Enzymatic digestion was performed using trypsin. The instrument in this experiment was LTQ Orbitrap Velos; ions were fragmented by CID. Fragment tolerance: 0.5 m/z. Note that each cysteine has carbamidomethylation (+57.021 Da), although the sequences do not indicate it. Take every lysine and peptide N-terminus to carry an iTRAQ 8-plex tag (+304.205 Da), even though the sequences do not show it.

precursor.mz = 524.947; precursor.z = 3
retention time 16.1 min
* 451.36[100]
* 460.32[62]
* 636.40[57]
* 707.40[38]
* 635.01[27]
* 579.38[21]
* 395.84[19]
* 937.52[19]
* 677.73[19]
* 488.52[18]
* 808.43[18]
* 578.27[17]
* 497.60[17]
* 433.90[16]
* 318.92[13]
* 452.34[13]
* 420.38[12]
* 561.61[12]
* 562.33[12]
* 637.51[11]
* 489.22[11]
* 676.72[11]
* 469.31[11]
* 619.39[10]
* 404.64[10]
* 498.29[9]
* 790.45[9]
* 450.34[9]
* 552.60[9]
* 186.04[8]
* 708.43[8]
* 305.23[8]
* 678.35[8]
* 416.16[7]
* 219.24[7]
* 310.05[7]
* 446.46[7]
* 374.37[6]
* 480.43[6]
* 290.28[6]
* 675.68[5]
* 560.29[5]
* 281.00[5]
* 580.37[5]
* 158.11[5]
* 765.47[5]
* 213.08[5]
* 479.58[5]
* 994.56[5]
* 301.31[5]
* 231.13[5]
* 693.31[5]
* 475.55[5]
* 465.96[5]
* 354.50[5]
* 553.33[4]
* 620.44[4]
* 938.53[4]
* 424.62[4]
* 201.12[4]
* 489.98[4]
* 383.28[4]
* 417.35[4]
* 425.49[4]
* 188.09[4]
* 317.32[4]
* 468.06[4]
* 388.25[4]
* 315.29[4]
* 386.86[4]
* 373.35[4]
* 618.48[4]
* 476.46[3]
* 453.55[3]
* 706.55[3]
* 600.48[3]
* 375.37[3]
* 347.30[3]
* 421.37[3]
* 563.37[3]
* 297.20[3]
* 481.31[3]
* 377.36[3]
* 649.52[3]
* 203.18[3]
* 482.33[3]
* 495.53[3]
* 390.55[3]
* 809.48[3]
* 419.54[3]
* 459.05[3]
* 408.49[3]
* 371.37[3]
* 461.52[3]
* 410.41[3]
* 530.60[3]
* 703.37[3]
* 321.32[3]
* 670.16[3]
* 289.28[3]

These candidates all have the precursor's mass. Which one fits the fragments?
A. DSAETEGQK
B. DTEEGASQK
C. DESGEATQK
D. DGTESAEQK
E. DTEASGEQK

Answer: A
In terms of matched b and y ions, the counts are 15 for A, 5 for B, 9 for C, 12 for D and 10 for E.

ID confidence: firm
Peak assignments:
- y3(2+), 318.92
- y4(2+), 383.28
- b5-H2O(2+), 395.84
- b5(2+), 404.64
- b1, 420.38
- b1 M+1, 421.37
- y5(2+), 433.90
- y1, 451.36
- y1 M+1, 452.34
- b6-H2O(2+), 460.32
- b6(2+), 469.31
- b3-H2O, 560.29
- b3, 578.27
- y2, 579.38
- y2 M+1, 580.37
- y3-NH3, 619.39
- y3-NH3 M+1, 620.44
- y3, 636.40
- y3 M+1, 637.51
- b4, 707.40
- b4 M+1, 708.43
- y4, 765.47
- b5-H2O, 790.45
- b5, 808.43
- b5 M+1, 809.48
- b6, 937.52
- b6 M+1, 938.53
- b7, 994.56